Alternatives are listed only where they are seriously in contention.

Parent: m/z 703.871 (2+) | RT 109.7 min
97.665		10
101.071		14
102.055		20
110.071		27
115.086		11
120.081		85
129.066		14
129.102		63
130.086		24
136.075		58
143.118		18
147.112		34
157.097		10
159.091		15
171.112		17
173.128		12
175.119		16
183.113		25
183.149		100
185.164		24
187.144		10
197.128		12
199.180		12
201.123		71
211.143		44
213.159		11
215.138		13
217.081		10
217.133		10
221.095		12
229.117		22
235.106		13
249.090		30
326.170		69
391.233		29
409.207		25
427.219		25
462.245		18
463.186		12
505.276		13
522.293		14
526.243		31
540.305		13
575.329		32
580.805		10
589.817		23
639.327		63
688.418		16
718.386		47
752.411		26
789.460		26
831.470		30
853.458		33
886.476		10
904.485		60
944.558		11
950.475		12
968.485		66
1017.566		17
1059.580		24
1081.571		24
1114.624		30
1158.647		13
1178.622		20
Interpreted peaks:
F immonium 120.081
y1-H2O 129.102
y1-NH3 130.086
y1 147.112
a2 221.095
b2 249.090
y3 391.233
b4 463.186
y4 505.276
y7 718.386
y8 831.470
y9 944.558
y10 1059.580
y11 1158.647
Candidate: M[+15.9949]TVDLLGGVNPFK
Estimated probability: 99%
Other possibilities: none in contention
PTMs: oxidation on M1
Theoretical neutral mass: 1405.7275 Da
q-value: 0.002
Precursor neutral mass: 1405.727 Da
Stretches of unproven order: M1-T2, G7-V9, P11-F12

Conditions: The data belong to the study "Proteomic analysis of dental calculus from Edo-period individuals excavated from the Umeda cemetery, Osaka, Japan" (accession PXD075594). Sample conditions: organism: Homo sapiens; material: dental calculus (archaeological). Digestion: trypsin. MS2 spectra: HCD, acquired on Q Exactive Plus.